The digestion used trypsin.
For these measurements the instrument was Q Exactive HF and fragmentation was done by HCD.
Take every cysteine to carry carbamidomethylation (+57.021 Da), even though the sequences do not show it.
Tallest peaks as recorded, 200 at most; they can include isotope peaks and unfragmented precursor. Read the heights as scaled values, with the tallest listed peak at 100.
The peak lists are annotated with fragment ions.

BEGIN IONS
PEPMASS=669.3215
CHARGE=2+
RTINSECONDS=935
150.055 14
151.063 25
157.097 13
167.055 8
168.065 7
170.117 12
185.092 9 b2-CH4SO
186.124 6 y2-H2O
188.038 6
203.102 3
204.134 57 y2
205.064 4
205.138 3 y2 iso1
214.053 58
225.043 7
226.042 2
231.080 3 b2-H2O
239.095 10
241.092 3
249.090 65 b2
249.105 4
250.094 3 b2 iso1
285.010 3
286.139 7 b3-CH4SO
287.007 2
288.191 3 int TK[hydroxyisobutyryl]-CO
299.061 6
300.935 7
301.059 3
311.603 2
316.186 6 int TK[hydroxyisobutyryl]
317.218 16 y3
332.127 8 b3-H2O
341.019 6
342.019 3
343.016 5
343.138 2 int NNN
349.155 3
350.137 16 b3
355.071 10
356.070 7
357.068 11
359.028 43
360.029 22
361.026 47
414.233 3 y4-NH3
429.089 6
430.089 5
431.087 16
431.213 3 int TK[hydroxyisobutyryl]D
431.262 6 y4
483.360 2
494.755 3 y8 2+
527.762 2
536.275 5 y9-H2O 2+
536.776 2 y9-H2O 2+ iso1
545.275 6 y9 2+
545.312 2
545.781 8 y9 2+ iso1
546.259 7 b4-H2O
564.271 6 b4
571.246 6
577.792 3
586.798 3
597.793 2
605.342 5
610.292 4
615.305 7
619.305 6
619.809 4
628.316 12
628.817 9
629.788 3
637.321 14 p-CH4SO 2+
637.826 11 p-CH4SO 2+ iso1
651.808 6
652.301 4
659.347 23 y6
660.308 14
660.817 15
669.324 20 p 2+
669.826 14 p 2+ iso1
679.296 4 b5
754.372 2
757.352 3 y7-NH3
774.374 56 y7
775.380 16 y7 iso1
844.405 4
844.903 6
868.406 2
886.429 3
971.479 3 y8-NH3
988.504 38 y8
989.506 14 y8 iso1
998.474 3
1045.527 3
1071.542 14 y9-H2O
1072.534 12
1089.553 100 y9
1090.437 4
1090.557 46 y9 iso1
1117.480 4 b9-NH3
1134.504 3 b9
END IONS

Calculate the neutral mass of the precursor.
Mass (neutral) 1336.628 Da, computed as (m/z − 1.00728) × 2.

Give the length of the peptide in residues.
Length: 11 residues.

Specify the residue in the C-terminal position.
Lysine, written K.

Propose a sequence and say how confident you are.
TM[Oxidation]TK[hydroxyisobutyryl]DNNNLGK - 90%

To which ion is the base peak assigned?
Ion: y9. m/z: 1089.553. Corresponds to the last 9 residues (TKDNNNLGK), charge 1+.